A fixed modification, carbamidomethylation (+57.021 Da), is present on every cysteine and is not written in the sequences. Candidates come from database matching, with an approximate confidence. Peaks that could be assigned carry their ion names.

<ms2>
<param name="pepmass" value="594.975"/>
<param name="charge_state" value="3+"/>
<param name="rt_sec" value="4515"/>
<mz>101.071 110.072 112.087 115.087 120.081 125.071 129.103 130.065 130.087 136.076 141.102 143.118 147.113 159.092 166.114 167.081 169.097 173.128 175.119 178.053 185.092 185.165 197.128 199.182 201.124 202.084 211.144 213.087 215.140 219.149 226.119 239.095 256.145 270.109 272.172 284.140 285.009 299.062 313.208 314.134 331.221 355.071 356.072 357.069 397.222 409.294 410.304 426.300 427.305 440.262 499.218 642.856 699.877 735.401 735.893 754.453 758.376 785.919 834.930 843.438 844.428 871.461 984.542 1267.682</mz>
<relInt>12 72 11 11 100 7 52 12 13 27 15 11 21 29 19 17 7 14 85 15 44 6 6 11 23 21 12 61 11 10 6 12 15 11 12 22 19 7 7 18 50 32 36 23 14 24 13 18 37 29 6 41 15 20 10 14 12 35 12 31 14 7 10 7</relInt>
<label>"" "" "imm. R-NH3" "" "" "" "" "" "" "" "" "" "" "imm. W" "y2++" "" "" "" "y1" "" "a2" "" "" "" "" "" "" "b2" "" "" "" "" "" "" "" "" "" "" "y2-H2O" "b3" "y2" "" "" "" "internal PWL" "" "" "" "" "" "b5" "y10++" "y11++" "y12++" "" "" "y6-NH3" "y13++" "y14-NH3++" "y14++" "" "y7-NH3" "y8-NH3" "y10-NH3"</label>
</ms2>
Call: PDTANPWLILSEDRR (prob. 0.99)
Mods: none
Elemental formula: C78H123N23O25
Intensity explained: 38%
Bonds covered: 7 of 14
Protein match: E3 ubiquitin-protein ligase TRIM21 (TRIM21, P19474)
Protein positions: 293-307
Organism: Homo sapiens

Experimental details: The specimen is from Homo sapiens. Sample details: material: colon tissue; method: LC-MS/MS, Q Exactive HF. Fragmentation = HCD.